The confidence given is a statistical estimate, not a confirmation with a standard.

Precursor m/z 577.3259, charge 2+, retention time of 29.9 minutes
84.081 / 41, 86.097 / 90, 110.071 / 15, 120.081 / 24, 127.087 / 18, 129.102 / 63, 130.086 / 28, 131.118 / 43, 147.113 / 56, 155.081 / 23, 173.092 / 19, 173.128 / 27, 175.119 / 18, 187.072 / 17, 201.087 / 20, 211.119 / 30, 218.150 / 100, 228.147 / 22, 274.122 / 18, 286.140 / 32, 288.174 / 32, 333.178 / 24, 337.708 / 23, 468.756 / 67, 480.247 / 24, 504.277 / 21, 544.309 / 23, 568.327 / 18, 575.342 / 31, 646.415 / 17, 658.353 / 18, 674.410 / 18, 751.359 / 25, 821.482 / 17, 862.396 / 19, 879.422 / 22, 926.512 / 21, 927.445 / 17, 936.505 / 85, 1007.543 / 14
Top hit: ARPLHVFDAK - secure
Modifications: none
Molecular formula: C53H84N16O13
Precursor mass error: -2.7 ppm
Explained intensity: 72%
Bond coverage: 6 of 9
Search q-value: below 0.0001
Order not shown by the fragments: A1-R2, P3-H5
Annotation:
m/z 84.08: imm. K-NH3
m/z 86.10: imm. L/I
m/z 110.07: imm. H
m/z 120.08: imm. F
m/z 129.10: y1-H2O
m/z 130.09: y1-NH3
m/z 147.11: y1
m/z 187.07: int(DA)
m/z 211.12: b2-NH3
m/z 218.15: y2
m/z 228.15: b2
m/z 288.17: b5²⁺
m/z 333.18: y3
m/z 337.71: b6²⁺
m/z 468.76: b8²⁺
m/z 480.25: y4
m/z 504.28: b9²⁺
m/z 568.33: prec-H2O²⁺
m/z 575.34: b5
m/z 646.42: a6
m/z 674.41: b6
m/z 821.48: b7
m/z 926.51: y8
m/z 936.51: b8
m/z 1007.54: b9

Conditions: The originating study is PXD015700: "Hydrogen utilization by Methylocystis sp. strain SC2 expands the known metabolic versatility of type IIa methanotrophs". The sample derives from Methylocystis hydrogenophila. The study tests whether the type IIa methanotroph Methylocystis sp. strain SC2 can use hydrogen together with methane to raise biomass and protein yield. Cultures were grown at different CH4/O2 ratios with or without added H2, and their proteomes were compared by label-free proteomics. Conditions of this sample: strain: SC2; material: cells. Enzymatic digestion was performed using trypsin. Note that the instrument was Q Exactive.